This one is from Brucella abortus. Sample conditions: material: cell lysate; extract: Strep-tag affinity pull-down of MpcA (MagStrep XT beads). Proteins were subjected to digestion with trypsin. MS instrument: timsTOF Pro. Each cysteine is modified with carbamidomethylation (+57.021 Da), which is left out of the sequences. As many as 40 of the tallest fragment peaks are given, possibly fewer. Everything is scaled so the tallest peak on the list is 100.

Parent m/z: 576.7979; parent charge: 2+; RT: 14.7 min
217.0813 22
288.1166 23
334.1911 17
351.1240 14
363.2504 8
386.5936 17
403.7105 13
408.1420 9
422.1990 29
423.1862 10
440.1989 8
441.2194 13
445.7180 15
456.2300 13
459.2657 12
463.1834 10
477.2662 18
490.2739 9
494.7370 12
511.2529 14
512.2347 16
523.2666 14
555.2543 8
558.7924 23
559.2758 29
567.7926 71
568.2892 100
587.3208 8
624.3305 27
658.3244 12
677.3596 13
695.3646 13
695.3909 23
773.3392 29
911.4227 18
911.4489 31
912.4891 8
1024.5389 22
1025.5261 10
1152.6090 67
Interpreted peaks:
- 477.2662: y4
- 624.3305: y5
- 695.3646: y6
- 911.4489: y8
- 456.2300: y8²⁺
- 1024.5389: y9
- 677.3596: y6-H2O
- 403.7105: y7-H2O²⁺
- 511.2529: b5-H2O
- 512.2347: b5-NH3
- 658.3244: b6-H2O
- 773.3392: b7-H2O
- 494.7370: b9-H2O²⁺
- 567.7926: prec-H2O²⁺
- 568.2892: prec-NH3²⁺
- 217.0813: int SE
- 288.1166: int SEA
- 463.1834: int EAFD
Rank 1: QLSEAFDKSK
P(correct): 0.99
Lower-ranked matches: n/a
Modifications: none; Theoretical neutral mass: 1151.5823 Da; Intensity explained: 55%; Cleavages seen: 5 of 9; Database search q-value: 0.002; Protein: Iron compound ABC transporter, periplasmic iron (BruAb2_0553, Q578G4); Protein positions: 306-315; Precursor neutral mass: 1151.581 Da; Order taken from the database: S3-E4, D7-K10